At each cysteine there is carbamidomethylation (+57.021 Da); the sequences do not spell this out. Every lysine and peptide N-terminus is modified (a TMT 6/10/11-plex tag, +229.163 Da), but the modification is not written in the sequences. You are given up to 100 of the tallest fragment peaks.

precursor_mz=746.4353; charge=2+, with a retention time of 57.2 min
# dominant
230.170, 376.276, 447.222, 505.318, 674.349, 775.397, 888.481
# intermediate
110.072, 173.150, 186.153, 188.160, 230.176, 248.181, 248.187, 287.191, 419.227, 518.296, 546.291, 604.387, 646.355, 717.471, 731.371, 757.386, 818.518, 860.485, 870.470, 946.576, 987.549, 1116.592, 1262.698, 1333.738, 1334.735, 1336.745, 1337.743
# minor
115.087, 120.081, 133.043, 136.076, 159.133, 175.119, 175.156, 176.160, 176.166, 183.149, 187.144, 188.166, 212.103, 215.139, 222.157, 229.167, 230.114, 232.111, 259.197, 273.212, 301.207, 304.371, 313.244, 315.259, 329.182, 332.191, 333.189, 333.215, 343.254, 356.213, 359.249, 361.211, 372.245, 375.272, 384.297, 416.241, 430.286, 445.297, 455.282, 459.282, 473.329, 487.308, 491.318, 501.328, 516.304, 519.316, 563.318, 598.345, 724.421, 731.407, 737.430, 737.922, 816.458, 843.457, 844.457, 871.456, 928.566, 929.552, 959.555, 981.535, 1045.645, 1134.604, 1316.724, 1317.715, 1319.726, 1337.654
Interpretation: GCVQTLVEK 99%
PTMs: only the fixed ones
Molecular formula: C59[13C]8H116N14[15N]2O19S
Precursor mass error: +1.9 ppm
Share of listed intensity explained: 69%
Bonds covered: 8 of 8
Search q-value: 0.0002
Taxon: Homo sapiens
Observed mass: 1490.856 Da
Residues whose order the peaks leave open: none
Peak identities:
ion	m/z
imm(C(cam))	133.043
TL-CO internal	187.144
QT-H2O internal	212.103
TL internal	215.139
QT internal	230.114
tag ion	230.170
a(1)	259.197
b(1)	287.191
VQT internal	329.182
y(1)-NH3	359.249
y(1)	376.276
a(2)	419.227
b(2)	447.222
y(2)-H2O	487.308
y(2)	505.318
a(3)	518.296
b(3)	546.291
y(3)	604.387
a(4)	646.355
b(4)	674.349
y(4)	717.471
prec-H2O++	737.430
prec-NH3++	737.922
b(5)-H2O	757.386
b(5)	775.397
y(5)	818.518
a(6)	860.485
b(6)-H2O	870.470
b(6)-NH3	871.456
b(6)	888.481
y(6)-H2O	928.566
y(6)-NH3	929.552
y(6)	946.576
a(7)	959.555
b(7)	987.549
y(7)	1045.645
b(8)	1116.592

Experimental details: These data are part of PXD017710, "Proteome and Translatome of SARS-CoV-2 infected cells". Organism: Homo sapiens. Sample conditions: run type: fraction series; material: cells; fraction: 5. The protein sample was treated with trypsin for digestion. MS/MS on Q Exactive HF, fragmentation by HCD.